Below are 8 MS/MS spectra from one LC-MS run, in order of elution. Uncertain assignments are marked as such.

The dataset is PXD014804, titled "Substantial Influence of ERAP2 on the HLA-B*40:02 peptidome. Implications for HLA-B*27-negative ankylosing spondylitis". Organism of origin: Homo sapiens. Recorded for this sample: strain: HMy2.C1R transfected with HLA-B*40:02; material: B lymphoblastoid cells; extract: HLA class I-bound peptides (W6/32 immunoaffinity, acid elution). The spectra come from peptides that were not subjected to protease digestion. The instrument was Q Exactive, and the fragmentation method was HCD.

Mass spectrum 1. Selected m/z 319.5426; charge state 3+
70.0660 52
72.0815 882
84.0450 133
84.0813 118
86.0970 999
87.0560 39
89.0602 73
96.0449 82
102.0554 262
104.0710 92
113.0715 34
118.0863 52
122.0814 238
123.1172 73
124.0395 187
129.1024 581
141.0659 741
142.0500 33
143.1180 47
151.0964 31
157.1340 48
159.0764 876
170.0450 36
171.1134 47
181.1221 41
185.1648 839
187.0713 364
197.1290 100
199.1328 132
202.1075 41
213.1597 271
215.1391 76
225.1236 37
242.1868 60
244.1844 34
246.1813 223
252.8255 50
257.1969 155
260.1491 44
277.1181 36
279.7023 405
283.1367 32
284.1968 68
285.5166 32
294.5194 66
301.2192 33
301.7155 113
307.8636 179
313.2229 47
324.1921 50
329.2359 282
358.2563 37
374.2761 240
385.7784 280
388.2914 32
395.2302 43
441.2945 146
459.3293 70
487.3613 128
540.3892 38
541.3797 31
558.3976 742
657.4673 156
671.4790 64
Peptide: GELVALKKV
How sure: weak
Competing matches: GELVAIKKV - very weak
Fragment matches (best match): 118.0863 y1; 246.1813 y2; 374.2761 y3; 487.3613 y4; 244.1844 y4^2; 558.3976 y5; 279.7023 y5^2; 657.4673 y6; 329.2359 y6^2; 385.7784 y7^2; 187.0713 b2; 441.2945 y8-H2O^2; 159.0764 a2; 143.1180 int VA-CO; 171.1134 int VA; 185.1648 int LV-CO; 213.1597 int LV; 242.1868 int LK; 257.1969 int KK; 284.1968 int LVA; 313.2229 int ALK; 72.0815 Imm-V; 84.0450 Imm-E-H2O; 84.0813 Imm-K-NH3; 86.0970 Imm-L/I; 102.0554 Imm-E

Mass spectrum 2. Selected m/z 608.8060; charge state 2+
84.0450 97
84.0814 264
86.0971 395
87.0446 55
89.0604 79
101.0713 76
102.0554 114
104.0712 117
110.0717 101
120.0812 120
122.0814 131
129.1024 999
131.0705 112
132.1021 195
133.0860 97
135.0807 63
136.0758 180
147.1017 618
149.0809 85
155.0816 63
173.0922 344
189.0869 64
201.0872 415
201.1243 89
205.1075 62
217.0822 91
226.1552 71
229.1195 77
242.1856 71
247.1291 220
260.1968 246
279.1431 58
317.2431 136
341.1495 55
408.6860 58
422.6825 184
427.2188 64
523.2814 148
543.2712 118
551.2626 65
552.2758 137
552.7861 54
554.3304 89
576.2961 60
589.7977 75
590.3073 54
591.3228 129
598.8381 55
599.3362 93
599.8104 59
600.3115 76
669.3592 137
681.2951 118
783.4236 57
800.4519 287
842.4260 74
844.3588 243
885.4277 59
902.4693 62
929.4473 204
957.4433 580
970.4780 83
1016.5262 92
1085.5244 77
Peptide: AETDPKTVQDL
How sure: very strong
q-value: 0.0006
Fragment matches: 132.1021 y1; 247.1291 y2; 800.4519 y7; 1016.5262 y9; 201.0872 b2; 842.4260 b8; 970.4780 b9; 229.1195 y2-H2O; 783.4236 y7-NH3; 173.0922 a2; 554.3304 int PKTVQ; 669.3592 int PKTVQD; 84.0450 Imm-E-H2O; 84.0814 Imm-K-NH3; 86.0971 Imm-L/I; 101.0713 Imm-Q; 102.0554 Imm-E

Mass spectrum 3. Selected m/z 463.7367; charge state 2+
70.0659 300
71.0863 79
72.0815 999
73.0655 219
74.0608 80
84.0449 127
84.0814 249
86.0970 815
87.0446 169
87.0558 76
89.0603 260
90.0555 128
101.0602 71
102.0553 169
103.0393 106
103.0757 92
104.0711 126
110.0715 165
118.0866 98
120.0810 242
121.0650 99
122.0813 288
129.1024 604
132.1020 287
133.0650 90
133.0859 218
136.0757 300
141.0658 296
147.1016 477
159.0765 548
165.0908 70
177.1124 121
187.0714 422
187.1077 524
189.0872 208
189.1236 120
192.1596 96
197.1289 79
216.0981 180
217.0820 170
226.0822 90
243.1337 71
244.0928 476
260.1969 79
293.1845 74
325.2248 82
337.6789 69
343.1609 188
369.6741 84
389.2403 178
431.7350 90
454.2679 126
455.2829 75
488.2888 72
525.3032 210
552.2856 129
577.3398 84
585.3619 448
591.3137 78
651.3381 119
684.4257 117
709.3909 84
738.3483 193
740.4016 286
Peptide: GEYKIM(ox)VA
How sure: very strong
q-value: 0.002
Fragment matches: 90.0555 y1; 189.1236 y2; 577.3398 y5; 740.4016 y6; 187.0714 b2; 591.3137 b5; 738.3483 b6; 369.6741 b6^2; 159.0765 a2; 431.7350 parent-CH4SO^2; 488.2888 int KIM(ox)V; 552.2856 int YKIM(ox); 72.0815 Imm-V; 84.0449 Imm-E-H2O; 84.0814 Imm-K-NH3; 86.0970 Imm-L/I; 102.0553 Imm-E; 136.0757 Imm-Y

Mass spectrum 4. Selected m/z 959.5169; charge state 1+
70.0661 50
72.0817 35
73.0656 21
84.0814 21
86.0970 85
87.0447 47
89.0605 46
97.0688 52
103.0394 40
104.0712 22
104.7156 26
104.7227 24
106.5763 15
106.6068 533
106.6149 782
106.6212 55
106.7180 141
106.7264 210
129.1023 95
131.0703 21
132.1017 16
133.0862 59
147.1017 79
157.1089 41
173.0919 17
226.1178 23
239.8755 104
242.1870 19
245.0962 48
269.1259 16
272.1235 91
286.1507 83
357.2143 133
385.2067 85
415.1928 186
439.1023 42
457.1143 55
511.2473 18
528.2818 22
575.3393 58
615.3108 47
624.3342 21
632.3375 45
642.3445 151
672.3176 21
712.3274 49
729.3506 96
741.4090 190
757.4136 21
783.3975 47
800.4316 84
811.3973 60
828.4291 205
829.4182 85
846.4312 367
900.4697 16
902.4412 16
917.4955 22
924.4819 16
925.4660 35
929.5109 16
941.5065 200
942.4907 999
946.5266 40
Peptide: REELSNVL
How sure: very strong
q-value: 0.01
Fragment matches: 132.1017 y1; 286.1507 b2; 415.1928 b3; 528.2818 b4; 615.3108 b5; 729.3506 b6; 828.4291 b7; 511.2473 b4-NH3; 712.3274 b6-NH3; 811.3973 b7-NH3; 941.5065 parent-H2O; 942.4907 parent-NH3; 72.0817 Imm-V; 86.0970 Imm-L/I

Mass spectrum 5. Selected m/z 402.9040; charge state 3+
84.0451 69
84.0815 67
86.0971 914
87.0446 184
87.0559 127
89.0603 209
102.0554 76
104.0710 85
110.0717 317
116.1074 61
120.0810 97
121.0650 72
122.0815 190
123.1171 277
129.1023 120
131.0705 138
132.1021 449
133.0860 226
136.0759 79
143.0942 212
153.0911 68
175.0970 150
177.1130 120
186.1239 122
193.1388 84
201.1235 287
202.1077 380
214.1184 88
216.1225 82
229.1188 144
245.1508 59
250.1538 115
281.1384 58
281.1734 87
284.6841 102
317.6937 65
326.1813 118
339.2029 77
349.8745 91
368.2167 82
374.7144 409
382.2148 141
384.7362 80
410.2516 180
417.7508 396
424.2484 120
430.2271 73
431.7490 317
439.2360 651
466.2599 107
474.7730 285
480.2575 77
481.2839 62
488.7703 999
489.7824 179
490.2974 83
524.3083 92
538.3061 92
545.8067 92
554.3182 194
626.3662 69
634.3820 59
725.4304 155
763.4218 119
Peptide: VEIRNLHNVL
How sure: very strong
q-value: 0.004
Fragment matches: 132.1021 y1; 554.3182 y9^2; 229.1188 b2; 725.4304 b6; 431.7490 b7^2; 488.7703 b8^2; 538.3061 b9^2; 545.8067 y9-NH3^2; 480.2575 b8-NH3^2; 201.1235 a2; 84.0451 Imm-E-H2O; 86.0971 Imm-L/I; 87.0559 Imm-N; 102.0554 Imm-E; 110.0717 Imm-H

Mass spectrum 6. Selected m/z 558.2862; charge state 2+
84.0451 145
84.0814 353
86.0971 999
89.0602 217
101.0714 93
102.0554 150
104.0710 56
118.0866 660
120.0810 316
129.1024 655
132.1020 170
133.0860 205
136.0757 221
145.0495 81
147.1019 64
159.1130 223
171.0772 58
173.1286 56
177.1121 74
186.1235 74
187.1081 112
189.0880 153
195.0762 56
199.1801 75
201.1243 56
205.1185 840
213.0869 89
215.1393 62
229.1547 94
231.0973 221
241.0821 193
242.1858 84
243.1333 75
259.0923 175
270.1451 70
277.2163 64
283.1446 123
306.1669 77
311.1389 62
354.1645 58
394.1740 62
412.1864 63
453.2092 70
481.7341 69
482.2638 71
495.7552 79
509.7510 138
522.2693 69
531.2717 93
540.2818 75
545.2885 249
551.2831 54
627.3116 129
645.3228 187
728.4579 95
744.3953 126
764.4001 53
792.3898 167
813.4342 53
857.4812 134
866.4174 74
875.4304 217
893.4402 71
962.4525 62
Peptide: EELKYFTSV
How sure: very strong
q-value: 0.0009
Fragment matches: 118.0866 y1; 205.1185 y2; 306.1669 y3; 744.3953 y6; 857.4812 y7; 259.0923 b2; 187.1081 y2-H2O; 241.0821 b2-H2O; 354.1645 b3-H2O; 482.2638 b4-H2O; 645.3228 b5-H2O; 792.3898 b6-H2O; 893.4402 b7-H2O; 102.0554 a1; 231.0973 a2; 171.0772 int TS-H2O; 189.0880 int TS; 215.1393 int EL-CO; 242.1858 int LK; 243.1333 int EL; 283.1446 int YF-CO; 311.1389 int YF; 394.1740 int YFT-H2O; 412.1864 int YFT; 540.2818 int KYFT; 84.0451 Imm-E-H2O; 84.0814 Imm-K-NH3; 86.0971 Imm-L/I; 120.0810 Imm-F; 136.0757 Imm-Y

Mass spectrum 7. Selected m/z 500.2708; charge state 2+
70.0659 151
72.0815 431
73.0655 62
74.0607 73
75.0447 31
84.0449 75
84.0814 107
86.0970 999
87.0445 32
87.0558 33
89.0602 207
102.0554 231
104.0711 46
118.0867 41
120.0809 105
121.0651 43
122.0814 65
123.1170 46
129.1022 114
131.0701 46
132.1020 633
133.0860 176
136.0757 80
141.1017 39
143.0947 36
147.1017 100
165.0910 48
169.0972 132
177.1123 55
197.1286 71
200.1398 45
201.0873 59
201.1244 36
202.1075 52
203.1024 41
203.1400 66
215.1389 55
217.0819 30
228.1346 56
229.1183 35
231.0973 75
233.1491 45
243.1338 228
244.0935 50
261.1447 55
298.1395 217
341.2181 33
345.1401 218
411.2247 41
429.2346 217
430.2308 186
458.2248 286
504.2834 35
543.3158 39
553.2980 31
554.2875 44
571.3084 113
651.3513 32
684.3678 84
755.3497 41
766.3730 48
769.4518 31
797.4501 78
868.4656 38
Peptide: TENIIPAEI
How sure: very strong
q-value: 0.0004
Fragment matches: 132.1020 y1; 261.1447 y2; 429.2346 y4; 769.4518 y7; 231.0973 b2; 345.1401 b3; 458.2248 b4; 571.3084 b5; 243.1338 y2-H2O; 411.2247 y4-H2O; 553.2980 b5-H2O; 554.2875 b5-NH3; 74.0607 a1; 203.1024 a2; 430.2308 a4; 543.3158 a5; 141.1017 int PA-CO; 169.0972 int PA; 200.1398 int NI-CO; 201.0873 int AE; 228.1346 int NI; 244.0935 int EN; 298.1395 int PAE; 341.2181 int NII; 70.0659 Imm-P; 84.0449 Imm-E-H2O; 86.0970 Imm-L/I; 87.0558 Imm-N; 102.0554 Imm-E

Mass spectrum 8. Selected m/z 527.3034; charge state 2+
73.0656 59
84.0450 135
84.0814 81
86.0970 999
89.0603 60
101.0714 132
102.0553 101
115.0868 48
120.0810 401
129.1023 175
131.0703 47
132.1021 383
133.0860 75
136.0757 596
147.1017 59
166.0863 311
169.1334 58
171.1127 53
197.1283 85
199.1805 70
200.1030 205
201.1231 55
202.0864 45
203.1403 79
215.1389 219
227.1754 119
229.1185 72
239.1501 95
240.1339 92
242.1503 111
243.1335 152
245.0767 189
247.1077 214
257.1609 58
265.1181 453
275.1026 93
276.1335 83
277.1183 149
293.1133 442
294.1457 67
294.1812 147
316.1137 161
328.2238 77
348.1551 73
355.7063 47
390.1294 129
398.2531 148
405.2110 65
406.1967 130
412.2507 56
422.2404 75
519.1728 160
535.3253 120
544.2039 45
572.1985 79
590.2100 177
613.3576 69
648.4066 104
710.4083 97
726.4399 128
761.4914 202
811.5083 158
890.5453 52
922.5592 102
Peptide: YELLIQKF
How sure: very strong
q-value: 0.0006
Fragment matches: 166.0863 y1; 294.1812 y2; 422.2404 y3; 535.3253 y4; 648.4066 y5; 761.4914 y6; 293.1133 b2; 406.1967 b3; 405.2110 y3-NH3; 275.1026 b2-H2O; 265.1181 a2; 199.1805 int LL-CO; 215.1389 int EL-CO; 227.1754 int LL; 242.1503 int IQ; 243.1335 int EL; 257.1609 int QK; 84.0450 Imm-E-H2O; 84.0814 Imm-K-NH3; 86.0970 Imm-L/I; 101.0714 Imm-Q; 102.0553 Imm-E; 120.0810 Imm-F; 136.0757 Imm-Y